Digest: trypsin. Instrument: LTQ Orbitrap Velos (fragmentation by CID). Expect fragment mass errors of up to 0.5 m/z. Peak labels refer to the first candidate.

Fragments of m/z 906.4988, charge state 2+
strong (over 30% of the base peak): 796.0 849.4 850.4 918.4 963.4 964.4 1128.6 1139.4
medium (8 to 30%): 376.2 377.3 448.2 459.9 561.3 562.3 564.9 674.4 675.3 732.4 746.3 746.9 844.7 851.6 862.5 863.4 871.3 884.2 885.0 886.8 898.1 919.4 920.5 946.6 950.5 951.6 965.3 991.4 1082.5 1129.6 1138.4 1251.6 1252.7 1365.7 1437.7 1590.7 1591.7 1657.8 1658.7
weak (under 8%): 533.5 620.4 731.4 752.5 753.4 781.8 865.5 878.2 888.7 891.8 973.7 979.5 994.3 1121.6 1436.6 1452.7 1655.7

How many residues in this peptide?
A total of 13 residues.

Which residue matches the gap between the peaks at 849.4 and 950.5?
A residue mass of 101.0, that of threonine (T), matches the observed gap of 101.1.

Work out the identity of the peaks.
ion	m/z
y1	376.2
y1 isotope	377.3
b2	448.2
a3	533.5
b3	561.3
b4	674.4
b4 isotope	675.3
b5	731.4
y5	752.5
y6	849.4
b6	862.5
y7	950.5
b7	963.4
y9-NH3	1121.6
y9	1138.4
y10	1251.6
b12	1436.6

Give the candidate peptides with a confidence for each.
(tmt)-MSILGMTPGFGDK(tmt), probability 0.99

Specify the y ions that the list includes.
y1, y5, y6, y7, y9 and y10.

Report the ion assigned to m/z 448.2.
Assignment for m/z 448.2: b2, i.e. the first 2 residues (MS), charge 1+.

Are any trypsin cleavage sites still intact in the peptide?
No.

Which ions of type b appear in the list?
b2, b3, b4, b5, b6, b7 and b12.